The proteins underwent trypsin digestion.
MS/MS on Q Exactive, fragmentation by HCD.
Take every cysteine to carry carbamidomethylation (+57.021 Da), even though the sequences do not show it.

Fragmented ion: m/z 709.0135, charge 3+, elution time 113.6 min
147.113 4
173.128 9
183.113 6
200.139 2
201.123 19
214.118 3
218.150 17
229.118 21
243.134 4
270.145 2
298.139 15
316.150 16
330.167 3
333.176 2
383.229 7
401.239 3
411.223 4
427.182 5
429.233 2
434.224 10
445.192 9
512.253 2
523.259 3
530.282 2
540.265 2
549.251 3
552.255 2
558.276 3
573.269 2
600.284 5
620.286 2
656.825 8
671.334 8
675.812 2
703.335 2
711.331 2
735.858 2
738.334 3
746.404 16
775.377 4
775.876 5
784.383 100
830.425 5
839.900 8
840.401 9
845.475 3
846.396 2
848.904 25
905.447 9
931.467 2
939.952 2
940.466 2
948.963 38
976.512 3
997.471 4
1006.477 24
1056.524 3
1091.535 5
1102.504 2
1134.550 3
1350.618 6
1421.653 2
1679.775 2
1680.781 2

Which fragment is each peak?
- 147.11: y1
- 218.15: y2
- 333.18: y3
- 434.22: y4
- 549.25: y5
- 620.29: y6
- 830.43: y8
- 1056.52: y10
- 671.33: y12++
- 735.86: y13++
- 848.90: y15++
- 905.45: y16++
- 948.96: y17++
- 1006.48: y18++
- 229.12: b2
- 316.15: b3
- 429.23: b4
- 558.28: b5
- 200.14: y2-H2O
- 775.38: y14-H2O++
- 775.88: y14-NH3++
- 1679.78: y15-NH3
- 839.90: y15-H2O++
- 939.95: y17-H2O++
- 997.47: y18-H2O++
- 298.14: b3-H2O
- 411.22: b4-H2O
- 540.27: b5-H2O
- 201.12: a2
- 401.24: a4
- 530.28: a5
- 703.34: precursor-NH3+++
- 243.13: LE internal
- 330.17: SLE internal
- 445.19: DSLE internal
- 840.40: y15-H2O++ 13C
- 1680.78: y15-NH3 13C

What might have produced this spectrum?
IDSLEPEERPEPLADTDAK [99%]